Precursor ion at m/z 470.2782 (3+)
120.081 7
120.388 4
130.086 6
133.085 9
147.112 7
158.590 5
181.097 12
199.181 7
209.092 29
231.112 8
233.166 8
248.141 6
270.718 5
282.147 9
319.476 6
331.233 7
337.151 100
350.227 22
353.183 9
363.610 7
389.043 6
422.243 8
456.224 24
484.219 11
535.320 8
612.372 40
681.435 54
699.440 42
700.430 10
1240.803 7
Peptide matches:
#1 (pyro)-EPQFIIPSAIAIK	0.70
#2 anything else	0.30
Measured neutral mass: 1407.813 Da
Peak labels: 120.081 imm. F, 130.086 y1-NH3, 147.112 y1, 181.097 a2, 209.092 b2, 331.233 y3, 337.151 b3, 350.227 y7^2+, 456.224 a4, 484.219 b4, 681.435 y7-H2O, 699.440 y7

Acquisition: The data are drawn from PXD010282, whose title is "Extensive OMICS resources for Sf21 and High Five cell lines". The study covers Spodoptera frugiperda and Trichoplusia ni. Experimental condition: strain: High Five; material: cells; extract: tryptic peptides, high pH reversed-phase prefractionated; method: MaxQuant Andromeda peak list, HCD FTMS. Digestion: trypsin. These are deconvoluted peaks, so an ion of higher charge, the precursor included, can appear at its 1+ m/z.